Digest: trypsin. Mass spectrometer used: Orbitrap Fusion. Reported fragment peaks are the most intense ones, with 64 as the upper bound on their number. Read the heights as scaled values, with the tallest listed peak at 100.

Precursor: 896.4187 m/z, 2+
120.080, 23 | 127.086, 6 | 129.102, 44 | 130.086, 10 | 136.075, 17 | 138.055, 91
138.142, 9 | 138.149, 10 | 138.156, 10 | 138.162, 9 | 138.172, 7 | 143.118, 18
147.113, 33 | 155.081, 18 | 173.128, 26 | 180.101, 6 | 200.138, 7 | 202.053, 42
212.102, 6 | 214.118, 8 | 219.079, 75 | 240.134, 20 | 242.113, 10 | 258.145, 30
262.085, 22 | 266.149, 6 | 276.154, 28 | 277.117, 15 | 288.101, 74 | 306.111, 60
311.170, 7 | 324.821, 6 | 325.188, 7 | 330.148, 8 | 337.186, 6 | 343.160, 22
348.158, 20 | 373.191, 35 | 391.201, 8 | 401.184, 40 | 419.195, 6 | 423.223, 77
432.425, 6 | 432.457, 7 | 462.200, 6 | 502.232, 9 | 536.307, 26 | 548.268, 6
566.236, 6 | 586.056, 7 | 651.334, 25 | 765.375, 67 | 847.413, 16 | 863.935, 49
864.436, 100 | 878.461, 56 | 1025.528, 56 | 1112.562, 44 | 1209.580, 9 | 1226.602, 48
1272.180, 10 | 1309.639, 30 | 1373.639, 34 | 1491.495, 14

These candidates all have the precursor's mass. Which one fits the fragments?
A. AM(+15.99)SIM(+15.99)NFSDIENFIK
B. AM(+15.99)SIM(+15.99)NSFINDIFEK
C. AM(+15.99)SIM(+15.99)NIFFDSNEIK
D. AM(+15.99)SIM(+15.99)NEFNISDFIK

Result: B, AM(+15.99)SIM(+15.99)NSFINDIFEK.

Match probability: 99%
Fragment annotation: 423.223 [y3] | 219.079 [b2] | 288.101 [b3-H2O] | 765.375 [y6] | 306.111 [b3] | 1025.528 [y8] | 878.461 [y7] | 1226.602 [y10] | 1112.562 [y9] | 129.102 [y1-H2O] | 401.184 [b4-H2O] | 1373.639 [y11] | 147.113 [y1] | 1309.639 [y11-CH4SO] | 258.145 [y2-H2O] | 276.154 [y2] | 536.307 [y4] | 651.334 [y5] | 120.080 [immonium F] | 343.160 [int. IND] | 262.085 [int. M(+15.99)N] | 348.158 [int. M(+15.99)SI] | 155.081 [b2-CH4SO] | 277.117 [int. FE] | 242.113 [b3-CH4SO] | 130.086 [y1-NH3] | 502.232 [b5-CH4SO] | 1209.580 [y10-NH3] | 330.148 [int. M(+15.99)SI-H2O] | 391.201 [a4] | 566.236 [b5] | 419.195 [b4] | 462.200 [int. SIM(+15.99)N] | 548.268 [y9-NH3++]